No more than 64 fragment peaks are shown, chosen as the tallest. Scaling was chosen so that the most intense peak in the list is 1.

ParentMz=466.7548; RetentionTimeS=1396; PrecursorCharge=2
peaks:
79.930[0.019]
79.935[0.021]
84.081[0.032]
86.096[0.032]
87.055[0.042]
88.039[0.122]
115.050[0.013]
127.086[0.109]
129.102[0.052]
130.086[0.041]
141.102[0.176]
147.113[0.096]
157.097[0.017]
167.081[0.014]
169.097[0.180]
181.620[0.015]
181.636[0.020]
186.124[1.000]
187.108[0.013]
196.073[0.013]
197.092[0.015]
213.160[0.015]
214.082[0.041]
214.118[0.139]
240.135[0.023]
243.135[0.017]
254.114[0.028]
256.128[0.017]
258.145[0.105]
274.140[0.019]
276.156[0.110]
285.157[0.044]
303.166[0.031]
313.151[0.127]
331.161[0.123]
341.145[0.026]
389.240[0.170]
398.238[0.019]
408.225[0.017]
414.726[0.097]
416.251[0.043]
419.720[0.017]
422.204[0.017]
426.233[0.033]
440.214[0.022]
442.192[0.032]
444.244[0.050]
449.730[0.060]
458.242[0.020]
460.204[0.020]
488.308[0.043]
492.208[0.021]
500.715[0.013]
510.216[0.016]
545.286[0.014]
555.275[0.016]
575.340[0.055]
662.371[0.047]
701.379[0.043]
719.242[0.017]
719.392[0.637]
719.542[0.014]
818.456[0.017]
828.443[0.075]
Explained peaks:
84.08  K-17 immonium
86.10  L/I immonium
87.06  a1
129.10  y1-18
130.09  y1-17
147.11  y1
157.10  VG internal
169.10  SV-18 internal
186.12  a2
187.11  SV internal
197.09  b2-17
213.16  VI internal
214.12  b2
243.14  IE internal
254.11  b3-17
256.13  SSV-18 internal
258.15  y2-18
274.14  SSV internal
276.16  y2
331.16  VGSS internal
341.15  b4-17
389.24  y3
458.24  prec-17^2
488.31  y4
575.34  y5
662.37  y6
701.38  y7-18
719.39  y7
818.46  y8
Putative peptide: NVGSSVIEK (99%)
Modified residues: none; Elemental formula: C39H69N11O15; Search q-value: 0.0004

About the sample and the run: Sample species: Arabidopsis thaliana. Experimental condition: genotype: DCS2 overexpression (YFP tag); treatment: immunoprecipitation bait DCS2 (YFP tag). Enzymatic digestion was performed using trypsin. Acquired on Orbitrap Fusion with HCD.